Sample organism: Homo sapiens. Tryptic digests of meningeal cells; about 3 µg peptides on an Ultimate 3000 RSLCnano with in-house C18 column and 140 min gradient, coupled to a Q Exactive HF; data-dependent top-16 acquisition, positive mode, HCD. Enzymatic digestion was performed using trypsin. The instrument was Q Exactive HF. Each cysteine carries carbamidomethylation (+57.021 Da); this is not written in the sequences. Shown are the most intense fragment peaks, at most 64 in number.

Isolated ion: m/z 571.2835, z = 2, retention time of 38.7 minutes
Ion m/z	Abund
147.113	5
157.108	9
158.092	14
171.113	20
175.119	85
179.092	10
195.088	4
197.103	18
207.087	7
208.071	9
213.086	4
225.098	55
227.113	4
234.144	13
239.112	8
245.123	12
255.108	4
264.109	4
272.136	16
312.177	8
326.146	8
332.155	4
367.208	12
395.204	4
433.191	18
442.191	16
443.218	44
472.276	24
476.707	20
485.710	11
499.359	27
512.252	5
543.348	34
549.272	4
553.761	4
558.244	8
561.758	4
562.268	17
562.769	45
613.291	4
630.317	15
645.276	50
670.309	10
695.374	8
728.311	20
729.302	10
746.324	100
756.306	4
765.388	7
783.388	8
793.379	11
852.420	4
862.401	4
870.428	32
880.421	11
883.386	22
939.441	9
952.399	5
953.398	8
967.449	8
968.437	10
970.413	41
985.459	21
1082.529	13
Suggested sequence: RDSLGTYSSR (99%)
Modifications: none
Calculated mass: 1140.5523 Da
Mass error: +0.1 ppm
Matched intensity: 34%
Bonds covered: 9 of 9
Protein match: 182 kDa tankyrase-1-binding protein (TNKS1BP1, Q9C0C2)
Organism: Homo sapiens
Neutral mass: 1140.552 Da
Residues the ladder does not order: none
Explained peaks: 175.12 [y1], 512.25 [y4], 613.29 [y5], 670.31 [y6], 783.39 [y7], 870.43 [y8], 985.46 [y9], 272.14 [b2], 630.32 [b6], 793.38 [b7], 880.42 [b8], 967.45 [b9], 157.11 [y1-18], 158.09 [y1-17], 245.12 [y2-17], 332.16 [y3-17], 765.39 [y7-18], 852.42 [y8-18], 968.44 [y9-17], 255.11 [b2-17], 862.40 [b8-18], 562.27 [prec-18^2], 562.77 [prec-17^2]